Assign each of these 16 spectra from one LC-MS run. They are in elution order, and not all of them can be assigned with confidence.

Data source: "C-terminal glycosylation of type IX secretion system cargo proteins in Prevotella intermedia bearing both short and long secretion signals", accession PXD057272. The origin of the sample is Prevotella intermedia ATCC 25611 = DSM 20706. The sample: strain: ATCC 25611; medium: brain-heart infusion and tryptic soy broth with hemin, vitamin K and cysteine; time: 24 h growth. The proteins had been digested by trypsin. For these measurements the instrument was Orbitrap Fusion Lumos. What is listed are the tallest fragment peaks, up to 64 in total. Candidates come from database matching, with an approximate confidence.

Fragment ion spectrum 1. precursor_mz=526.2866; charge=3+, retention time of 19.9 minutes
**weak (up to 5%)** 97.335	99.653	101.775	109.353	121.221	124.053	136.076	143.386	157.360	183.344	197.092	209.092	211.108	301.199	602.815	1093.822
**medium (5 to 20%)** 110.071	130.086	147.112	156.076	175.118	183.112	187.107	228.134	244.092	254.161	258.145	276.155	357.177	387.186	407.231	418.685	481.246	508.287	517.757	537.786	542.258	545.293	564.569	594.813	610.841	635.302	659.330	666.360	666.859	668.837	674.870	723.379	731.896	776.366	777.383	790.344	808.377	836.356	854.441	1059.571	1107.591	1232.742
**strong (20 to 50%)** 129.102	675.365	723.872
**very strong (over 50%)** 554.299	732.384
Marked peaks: imm. H at 110.071 | y1-H2O at 129.102 | y1-NH3 at 130.086 | y1 at 147.112 | b2-NH3 at 211.108 | b2 at 228.134 | int(NQ(deam)) at 244.092 | int(PR) at 254.161 | y2-H2O at 258.145 | y2 at 276.155 | b3 at 357.177 | y3-H2O at 387.186 | y4 at 542.258 | y9-H2O++ at 545.293 | y9++ at 554.299 | y10++ at 610.841 | y11-H2O++ at 666.360 | y11-H2O++ 13C at 666.859 | y11++ at 675.365 | y12-H2O++ at 723.379 | y12-NH3++ at 723.872 | y12++ at 732.384 | y7 at 854.441 | y9 at 1107.591
Match: INQ(deam)IPRPSKHEEK [0.95]

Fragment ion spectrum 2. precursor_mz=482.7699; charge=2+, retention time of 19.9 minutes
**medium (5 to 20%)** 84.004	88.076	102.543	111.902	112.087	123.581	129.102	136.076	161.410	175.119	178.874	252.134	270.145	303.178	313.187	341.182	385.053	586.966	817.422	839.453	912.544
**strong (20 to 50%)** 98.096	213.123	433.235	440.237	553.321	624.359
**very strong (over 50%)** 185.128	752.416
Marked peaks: a1 at 98.096 | imm. R-NH3 at 112.087 | y1 at 175.119 | a2 at 185.128 | b2 at 213.123 | b3-H2O at 252.134 | b3 at 270.145 | y2 at 303.178 | a4 at 313.187 | b4 at 341.182 | y3 at 440.237 | y4 at 553.321 | y5 at 624.359 | y7 at 752.416 | y8 at 839.453
Match: (+26)-VSGAAIHQR [0.75]

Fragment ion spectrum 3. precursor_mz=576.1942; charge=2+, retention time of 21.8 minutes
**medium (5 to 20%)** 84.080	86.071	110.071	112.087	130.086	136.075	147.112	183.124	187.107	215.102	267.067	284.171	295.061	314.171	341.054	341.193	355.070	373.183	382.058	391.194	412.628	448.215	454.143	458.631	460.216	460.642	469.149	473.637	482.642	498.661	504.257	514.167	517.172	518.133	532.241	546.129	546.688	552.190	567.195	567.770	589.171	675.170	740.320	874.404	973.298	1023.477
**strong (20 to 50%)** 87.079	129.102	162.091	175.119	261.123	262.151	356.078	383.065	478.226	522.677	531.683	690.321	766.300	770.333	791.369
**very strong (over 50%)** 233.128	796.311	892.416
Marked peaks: nothing assigned
Match: no reliable match

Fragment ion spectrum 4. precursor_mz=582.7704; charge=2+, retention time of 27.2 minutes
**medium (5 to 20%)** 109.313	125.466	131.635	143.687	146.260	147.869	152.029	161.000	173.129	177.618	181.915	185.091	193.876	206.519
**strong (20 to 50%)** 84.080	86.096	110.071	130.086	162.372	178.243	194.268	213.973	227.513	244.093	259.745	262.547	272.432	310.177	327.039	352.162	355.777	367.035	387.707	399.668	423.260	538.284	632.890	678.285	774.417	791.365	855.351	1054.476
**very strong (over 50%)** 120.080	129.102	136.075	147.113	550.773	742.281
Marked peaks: imm. K-NH3 at 84.080 | imm. L/I at 86.096 | imm. H at 110.071 | y1-H2O at 129.102 | y1-NH3 at 130.086 | imm. Y at 136.075 | y1 at 147.113 | b3 at 244.093 | y2 at 310.177 | int(HVD) at 352.162 | y6++ at 387.707 | y3 at 423.260 | y4 at 538.284 | prec-CH4SO++ at 550.773 | b7-CH4SO at 678.285 | b7 at 742.281 | y6 at 774.417 | b8-CH4SO at 791.365 | b8 at 855.351
Match: (fo)-GSAM(ox)HVDLYK [0.75] / GS(fo)AM(ox)HVDLYK [0.10]
These differ only in where the modification sits.

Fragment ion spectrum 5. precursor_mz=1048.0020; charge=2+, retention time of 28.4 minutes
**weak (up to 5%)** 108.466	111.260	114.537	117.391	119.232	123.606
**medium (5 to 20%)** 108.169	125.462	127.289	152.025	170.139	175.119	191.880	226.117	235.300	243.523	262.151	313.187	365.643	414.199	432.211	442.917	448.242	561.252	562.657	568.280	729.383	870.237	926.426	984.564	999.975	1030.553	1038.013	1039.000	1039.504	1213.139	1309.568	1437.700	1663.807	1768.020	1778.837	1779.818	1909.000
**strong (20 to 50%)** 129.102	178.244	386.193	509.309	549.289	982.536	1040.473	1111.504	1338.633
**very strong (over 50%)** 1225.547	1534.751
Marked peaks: y1 at 175.119 | y2 at 262.151 | b4-H2O at 414.199 | b4 at 432.211 | b5 at 561.252 | y4 at 568.280 | y8 at 926.426 | prec-H2O++ at 1039.000 | prec-H2O++ 13C at 1039.504 | y9 at 1040.473 | y10 at 1111.504 | y11 at 1225.547 | y12 at 1338.633 | y13 at 1437.700 | y14 at 1534.751 | y15 at 1663.807 | y16 at 1778.837
Match: TSKDEPVINANGTAEE(me)YSR [0.75] / TSKDEPVINANGTAE(me)EYSR [0.10]
These differ only in where the modification sits.

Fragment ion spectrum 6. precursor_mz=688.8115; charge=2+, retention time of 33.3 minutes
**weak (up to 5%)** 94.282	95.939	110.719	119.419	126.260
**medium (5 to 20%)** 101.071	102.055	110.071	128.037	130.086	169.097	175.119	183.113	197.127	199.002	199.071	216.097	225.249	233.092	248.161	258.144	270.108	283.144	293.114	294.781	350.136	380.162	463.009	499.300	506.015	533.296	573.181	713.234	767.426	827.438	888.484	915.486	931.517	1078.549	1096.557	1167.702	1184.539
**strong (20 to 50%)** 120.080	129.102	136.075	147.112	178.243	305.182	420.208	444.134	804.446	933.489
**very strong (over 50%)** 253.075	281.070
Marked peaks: imm. E at 102.055 | imm. H at 110.071 | y1-H2O at 129.102 | y1-NH3 at 130.086 | imm. Y at 136.075 | y1 at 147.112 | y2 at 248.161 | a2 at 253.075 | b2 at 281.070 | int(YE) at 293.114 | y3 at 305.182 | int(YEG) at 350.136 | y4 at 420.208 | b3 at 444.134 | y5 at 533.296 | b4 at 573.181 | b6-H2O at 713.234 | y8 at 804.446 | y9-H2O at 915.486 | y9 at 933.489 | y10-H2O at 1078.549 | y10 at 1096.557
Match: C(pyrocam)HYEGTLIDGTK [0.75]

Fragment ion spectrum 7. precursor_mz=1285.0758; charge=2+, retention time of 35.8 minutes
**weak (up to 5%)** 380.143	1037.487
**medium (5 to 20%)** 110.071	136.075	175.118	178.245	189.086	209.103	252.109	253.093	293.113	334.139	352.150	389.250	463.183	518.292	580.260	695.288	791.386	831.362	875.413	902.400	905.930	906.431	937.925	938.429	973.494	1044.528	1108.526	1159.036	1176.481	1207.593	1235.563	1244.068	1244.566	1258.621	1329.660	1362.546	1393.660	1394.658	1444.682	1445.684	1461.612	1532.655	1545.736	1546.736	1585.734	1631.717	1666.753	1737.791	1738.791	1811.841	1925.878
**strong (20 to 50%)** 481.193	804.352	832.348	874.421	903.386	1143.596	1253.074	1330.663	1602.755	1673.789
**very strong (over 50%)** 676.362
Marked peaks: imm. H at 110.071 | imm. Y at 136.075 | y1 at 175.118 | int(SYE) at 380.143 | y3 at 389.250 | y4 at 518.292 | y6 at 676.362 | y7 at 791.386 | y8-CH4SO at 874.421 | y17-H2O++ at 875.413 | b8 at 903.386 | y8 at 938.429 | y9-CH4SO at 973.494 | y9 at 1037.487 | y10-CH4SO at 1044.528 | y10 at 1108.526 | y11-CH4SO at 1143.596 | b11 at 1176.481 | y11 at 1207.593 | prec-CH4SO++ at 1253.074 | y12-CH4SO at 1258.621 | y13-CH4SO at 1329.660 | y13-CH4SO 13C at 1330.663 | b13 at 1362.546 | y13 at 1393.660 | y13 13C at 1394.658 | y14-CH4SO at 1444.682 | y14-CH4SO 13C at 1445.684 | b14 at 1461.612 | b15 at 1532.655 | y15-CH4SO at 1545.736 | y15-CH4SO 13C at 1546.736 | y16-CH4SO at 1602.755 | b16 at 1631.717 | y16 at 1666.753
Match: ASYEVN(deam)HTGTDADVAVM(ox)DGTELTR [0.85]

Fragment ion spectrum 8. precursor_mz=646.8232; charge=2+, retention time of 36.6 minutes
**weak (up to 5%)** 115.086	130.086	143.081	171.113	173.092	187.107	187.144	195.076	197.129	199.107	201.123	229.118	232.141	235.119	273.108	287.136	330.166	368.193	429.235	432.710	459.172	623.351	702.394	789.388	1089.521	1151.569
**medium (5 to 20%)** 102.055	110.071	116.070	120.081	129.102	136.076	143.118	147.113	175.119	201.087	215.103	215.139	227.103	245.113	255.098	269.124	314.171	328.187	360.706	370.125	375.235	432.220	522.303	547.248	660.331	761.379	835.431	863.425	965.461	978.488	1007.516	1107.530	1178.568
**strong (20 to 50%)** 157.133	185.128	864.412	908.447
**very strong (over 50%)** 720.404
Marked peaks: imm. E at 102.055 | imm. F at 120.081 | y1-H2O at 129.102 | y1-NH3 at 130.086 | y1 at 147.113 | a2 at 187.107 | b2 at 215.103 | b3 at 328.187 | b4 at 429.235 | y7++ at 432.710 | y7 at 864.412 | y8 at 965.461
Match: VDLTPN(deam)FTQEK [0.35] / VDLTPNFTQ(deam)EK [0.15]
These differ only in where the modification sits.

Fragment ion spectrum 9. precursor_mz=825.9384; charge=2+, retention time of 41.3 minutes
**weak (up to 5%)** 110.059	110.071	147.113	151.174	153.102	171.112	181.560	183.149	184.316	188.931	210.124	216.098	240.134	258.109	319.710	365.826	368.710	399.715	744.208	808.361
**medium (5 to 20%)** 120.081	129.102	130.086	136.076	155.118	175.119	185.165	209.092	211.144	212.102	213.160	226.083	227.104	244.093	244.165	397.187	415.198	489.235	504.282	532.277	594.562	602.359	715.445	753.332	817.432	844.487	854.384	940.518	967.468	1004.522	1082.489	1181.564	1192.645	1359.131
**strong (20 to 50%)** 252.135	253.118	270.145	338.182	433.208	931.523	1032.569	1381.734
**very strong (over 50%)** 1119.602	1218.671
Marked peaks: imm. Y at 136.076 | y1 at 175.119 | int(VL-CO) at 185.165 | int(VL) at 213.160 | int(NT) at 216.098 | b2-H2O at 252.135 | b2-NH3 at 253.118 | b2 at 270.145 | b3-H2O at 415.198 | b3 at 433.208 | a4 at 504.282 | b4 at 532.277 | y5 at 602.359 | y6 at 715.445 | prec-NH3++ at 817.432 | y7 at 844.487 | y8 at 931.523 | y9 at 1032.569 | y10 at 1119.602 | y11 at 1218.671 | y12 at 1381.734
Match: (+26)-DKYVSTSELNTVLR [0.85]

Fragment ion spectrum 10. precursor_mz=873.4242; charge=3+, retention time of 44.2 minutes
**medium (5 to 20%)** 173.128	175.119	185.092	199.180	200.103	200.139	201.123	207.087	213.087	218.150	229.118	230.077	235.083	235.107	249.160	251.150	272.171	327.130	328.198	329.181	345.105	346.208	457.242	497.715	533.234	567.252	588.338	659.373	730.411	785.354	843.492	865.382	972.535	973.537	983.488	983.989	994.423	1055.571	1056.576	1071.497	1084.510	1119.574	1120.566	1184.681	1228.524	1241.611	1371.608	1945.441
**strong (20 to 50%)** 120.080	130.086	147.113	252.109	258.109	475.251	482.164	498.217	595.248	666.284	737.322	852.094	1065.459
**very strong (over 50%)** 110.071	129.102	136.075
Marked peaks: imm. H at 110.071 | y1-H2O at 129.102 | y1-NH3 at 130.086 | imm. Y at 136.075 | y1 at 147.113 | y2-H2O at 200.139 | y2-NH3 at 201.123 | y2 at 218.150 | b2-NH3 at 235.083 | b2 at 252.109 | y3-H2O at 328.198 | y3-NH3 at 329.181 | y3 at 346.208 | y4-H2O at 457.242 | y4 at 475.251 | y5 at 588.338 | y6 at 659.373 | y7 at 730.411 | y8 at 843.492 | y9 at 972.535 | y9 13C at 973.537
Match: HNDEIAAQ(deam)EAYAAKMELAALEQAK with an M+2 precursor [0.80] / HNDEIAAQEAYAAKMELAALEQAK with an M+3 precursor [0.05]
The 1 Da shift has two readings: isotope or deamidation.

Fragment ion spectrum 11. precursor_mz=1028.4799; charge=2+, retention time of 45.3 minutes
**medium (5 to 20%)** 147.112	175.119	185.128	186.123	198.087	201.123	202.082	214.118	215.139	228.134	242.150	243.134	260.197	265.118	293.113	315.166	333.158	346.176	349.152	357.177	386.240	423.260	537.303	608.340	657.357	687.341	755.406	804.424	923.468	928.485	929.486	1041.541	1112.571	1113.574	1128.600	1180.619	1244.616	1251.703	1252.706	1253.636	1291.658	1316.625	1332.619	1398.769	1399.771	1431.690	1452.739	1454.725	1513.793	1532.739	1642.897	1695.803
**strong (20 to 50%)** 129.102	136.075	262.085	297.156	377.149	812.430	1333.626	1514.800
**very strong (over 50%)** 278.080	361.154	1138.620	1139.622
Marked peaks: y1-H2O at 129.102 | imm. Y at 136.075 | y1 at 147.112 | y2 at 260.197 | b2 at 278.080 | int(QGF) at 333.158 | a3 at 349.152 | b3 at 377.149 | y3 at 423.260 | y4 at 537.303 | y5 at 608.340 | y6 at 755.406 | y7 at 812.430 | y8-NH3 at 923.468 | y9 at 1041.541 | y10 at 1112.571 | y10 13C at 1113.574 | y12 at 1316.625 | y14-CH4SO at 1452.739
Match: M(diox)NVYTVGM(ox)ATQGFANYLK [0.85]

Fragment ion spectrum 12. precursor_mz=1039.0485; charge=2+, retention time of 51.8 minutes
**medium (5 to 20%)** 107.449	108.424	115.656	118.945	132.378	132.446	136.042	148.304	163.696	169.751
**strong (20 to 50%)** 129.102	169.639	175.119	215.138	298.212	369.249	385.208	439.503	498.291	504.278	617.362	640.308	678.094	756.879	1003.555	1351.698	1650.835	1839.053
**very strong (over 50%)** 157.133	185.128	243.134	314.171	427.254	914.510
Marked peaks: y1-H2O at 129.102 | a2 at 157.133 | b2 at 185.128 | int(IE-CO) at 215.138 | int(IE) at 243.134 | b3 at 298.212 | int(IEA) at 314.171 | b4 at 427.254 | b5 at 498.291 | y4 at 504.278 | y5 at 617.362 | y7-H2O at 914.510 | y8 at 1003.555 | y11 at 1351.698 | y14 at 1650.835
Match: AIIEALDNSFAW(ox)LLNDKK [0.40]

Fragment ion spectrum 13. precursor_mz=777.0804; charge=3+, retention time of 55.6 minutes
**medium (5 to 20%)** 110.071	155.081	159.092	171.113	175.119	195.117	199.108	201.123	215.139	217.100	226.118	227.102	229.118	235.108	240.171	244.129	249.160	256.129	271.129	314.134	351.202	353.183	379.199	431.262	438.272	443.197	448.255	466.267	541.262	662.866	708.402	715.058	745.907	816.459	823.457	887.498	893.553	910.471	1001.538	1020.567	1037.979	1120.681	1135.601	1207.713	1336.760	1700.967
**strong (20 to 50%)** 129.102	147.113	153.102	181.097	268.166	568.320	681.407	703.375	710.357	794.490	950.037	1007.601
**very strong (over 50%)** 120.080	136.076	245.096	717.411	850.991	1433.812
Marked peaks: imm. H at 110.071 | y1 at 175.119 | a3 at 256.129 | int(PGI) at 268.166 | int(PES) at 314.134 | int(PTPG) at 353.183 | y3 at 431.262 | y7-H2O++ at 438.272 | int(PM(ox)PT) at 443.197 | int(PTPGI) at 466.267 | int(PESLN) at 541.262 | y4 at 568.320 | y5 at 681.407 | y12-H2O++ at 708.402 | y19+++ at 715.058 | y12++ at 717.411 | y6 at 794.490 | y15++ at 850.991 | y7 at 893.553 | y17++ at 950.037 | y8 at 1007.601 | y9 at 1120.681 | y10 at 1207.713 | y11 at 1336.760 | y12 at 1433.812 | y15 at 1700.967
Match: GEPM(ox)PTPGIPESLNVLLHE(me)LR [0.85]

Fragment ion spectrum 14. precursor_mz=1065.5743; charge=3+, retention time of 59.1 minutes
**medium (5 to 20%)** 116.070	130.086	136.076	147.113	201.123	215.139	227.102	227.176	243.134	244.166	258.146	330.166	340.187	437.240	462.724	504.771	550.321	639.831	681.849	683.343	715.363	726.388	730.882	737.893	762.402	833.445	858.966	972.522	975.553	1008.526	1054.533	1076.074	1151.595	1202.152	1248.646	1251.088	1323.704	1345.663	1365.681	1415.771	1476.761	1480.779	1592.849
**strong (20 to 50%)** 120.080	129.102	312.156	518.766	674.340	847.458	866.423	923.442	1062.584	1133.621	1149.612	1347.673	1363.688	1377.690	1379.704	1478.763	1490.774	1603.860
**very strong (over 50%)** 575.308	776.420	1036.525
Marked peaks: imm. F at 120.080 | y1-H2O at 129.102 | y1-NH3 at 130.086 | imm. Y at 136.076 | y1 at 147.113 | int(SL) at 201.123 | int(IE-CO) at 215.139 | int(PE) at 227.102 | int(II) at 227.176 | int(IE) at 243.134 | int(IES-H2O) at 312.156 | int(IES) at 330.166 | y5++ at 340.187 | y3 at 437.240 | b9++ at 518.766 | y4 at 550.321 | b10++ at 575.308 | b11++ at 639.831 | b12-H2O++ at 674.340 | b12++ at 683.343 | b13-H2O++ at 730.882 | y6 at 776.420 | y7 at 847.458 | b7 at 866.423 | b8 at 923.442 | b9-CH4SO at 972.522 | y8 at 975.553 | a9 at 1008.526 | b9 at 1036.525 | y9 at 1062.584 | y10 at 1133.621 | b10 at 1149.612 | y11 at 1248.646 | b12-H2O at 1347.673 | b12 at 1365.681 | y12 at 1377.690 | b13 at 1478.763 | y13 at 1490.774 | y14 at 1603.860
Match: RLYNM(ox)TAGIIESLLLIEDASKAPELFE(me)K [0.40] / RLYNM(ox)TAGIIESLLLLEDASKAPELFE(me)K [0.40]
Mass alone cannot separate the I and L versions.

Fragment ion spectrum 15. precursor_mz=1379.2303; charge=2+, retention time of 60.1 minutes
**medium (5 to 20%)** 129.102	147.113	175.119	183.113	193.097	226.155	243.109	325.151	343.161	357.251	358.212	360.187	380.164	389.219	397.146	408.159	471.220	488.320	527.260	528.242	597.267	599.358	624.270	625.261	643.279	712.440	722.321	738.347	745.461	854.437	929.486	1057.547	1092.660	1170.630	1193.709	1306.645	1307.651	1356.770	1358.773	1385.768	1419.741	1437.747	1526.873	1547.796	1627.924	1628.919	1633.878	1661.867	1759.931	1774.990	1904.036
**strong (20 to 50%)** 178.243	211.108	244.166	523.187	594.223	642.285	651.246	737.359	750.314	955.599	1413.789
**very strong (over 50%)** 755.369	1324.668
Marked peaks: y1-H2O at 129.102 | y1 at 147.113 | b2-H2O at 211.108 | y2-H2O at 226.155 | int(NQ) at 243.109 | y2 at 244.166 | b3-H2O at 325.151 | b3 at 343.161 | y3 at 357.251 | int(PIF) at 358.212 | int(FLQ) at 389.219 | b4 at 471.220 | b5 at 528.242 | int(PIFLQ) at 599.358 | b6-H2O at 624.270 | b6-NH3 at 625.261 | b6 at 642.285 | int(PIFLQL) at 712.440 | b7-H2O at 737.359 | b7-NH3 at 738.347 | y6 at 745.461 | b7 at 755.369 | b8 at 854.437 | y8 at 955.599 | y9 at 1092.660 | y10 at 1193.709 | y11 at 1356.770 | y12 at 1413.789 | y13 at 1526.873 | y14 at 1627.924 | y14 13C at 1628.919 | y15 at 1774.990 | y16 at 1904.036
Match: (ac)-VSNQGNLVEFTLGYTHPIFLQLPK [0.85]

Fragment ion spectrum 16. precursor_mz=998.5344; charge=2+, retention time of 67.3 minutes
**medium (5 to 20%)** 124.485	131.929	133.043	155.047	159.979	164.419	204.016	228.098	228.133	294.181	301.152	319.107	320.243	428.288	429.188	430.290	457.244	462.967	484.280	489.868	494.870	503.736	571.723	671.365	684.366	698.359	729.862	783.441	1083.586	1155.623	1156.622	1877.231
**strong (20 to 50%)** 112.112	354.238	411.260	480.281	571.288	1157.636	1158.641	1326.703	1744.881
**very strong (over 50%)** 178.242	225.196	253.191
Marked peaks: a1 at 112.112 | imm. C(cam) at 133.043 | a2 at 225.196 | int(QV) at 228.133 | b2 at 253.191 | y2 at 294.181 | int(TAQ) at 301.152 | int(TGC(cam)) at 319.107 | b3 at 354.238 | b4 at 411.260 | y3 at 457.244 | b5 at 571.288 | y5 at 684.366 | y6 at 783.441 | y9 at 1083.586 | y12 at 1326.703
Match: (+26)-LITGC(cam)VATATAQVLNYFK [0.85]